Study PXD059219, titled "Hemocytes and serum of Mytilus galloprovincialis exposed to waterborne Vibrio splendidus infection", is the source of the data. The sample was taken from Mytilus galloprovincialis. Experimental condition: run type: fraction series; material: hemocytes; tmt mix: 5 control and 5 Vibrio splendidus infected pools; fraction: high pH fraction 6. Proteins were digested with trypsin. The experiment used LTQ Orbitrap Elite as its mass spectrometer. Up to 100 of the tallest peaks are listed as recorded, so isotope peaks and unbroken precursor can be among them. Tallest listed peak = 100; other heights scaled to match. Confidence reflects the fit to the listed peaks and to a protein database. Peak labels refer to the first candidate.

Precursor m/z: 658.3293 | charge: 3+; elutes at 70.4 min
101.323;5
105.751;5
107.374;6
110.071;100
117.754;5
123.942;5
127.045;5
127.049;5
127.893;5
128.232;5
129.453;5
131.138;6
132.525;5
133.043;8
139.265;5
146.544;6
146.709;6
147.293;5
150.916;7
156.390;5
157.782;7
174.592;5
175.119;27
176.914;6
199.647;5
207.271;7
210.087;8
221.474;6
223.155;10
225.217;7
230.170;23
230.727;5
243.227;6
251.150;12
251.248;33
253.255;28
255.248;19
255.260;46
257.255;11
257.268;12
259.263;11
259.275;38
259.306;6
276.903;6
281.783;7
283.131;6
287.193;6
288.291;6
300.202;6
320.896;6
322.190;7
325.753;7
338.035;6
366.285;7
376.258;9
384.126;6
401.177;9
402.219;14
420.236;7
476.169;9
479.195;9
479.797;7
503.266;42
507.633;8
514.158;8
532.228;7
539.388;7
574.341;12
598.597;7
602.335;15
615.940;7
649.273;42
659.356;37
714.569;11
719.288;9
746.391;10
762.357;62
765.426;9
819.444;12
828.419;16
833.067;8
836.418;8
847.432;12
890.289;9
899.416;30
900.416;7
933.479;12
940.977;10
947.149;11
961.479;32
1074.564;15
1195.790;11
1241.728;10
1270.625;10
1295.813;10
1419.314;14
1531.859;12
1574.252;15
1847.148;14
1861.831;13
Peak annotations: immonium H (110.071) | y6 (762.357) | b3 (503.266) | y5 (649.273) | b8 (961.479) | y7 (899.416) | y1 (175.119) | whole tag (230.170) | b9 (1074.564) | b4 (602.335) | b2 (402.219) | a4 (574.341) | a7 (819.444) | a8 (933.479) | b7 (847.432) | b6 (746.391) | y3-NH3 (401.177) | immonium C(cam) (133.043) | internal HLA (322.190) | y7 M+1 (900.416) | b1 (287.193) | reporter ion (131.138)
ID: [TMT6plex]-GDTVGSTNLHLAC[Carbamidomethyl]NER, 99%
Formula: C77[13C]4H134N25[15N]O29S
Monoisotopic mass: 1971.9635 Da
Mass error: +1.3 ppm
Share of listed intensity explained: 40%
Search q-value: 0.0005
Neutral mass: 1971.966 Da
Order taken from the database: G5-S6, A12-E15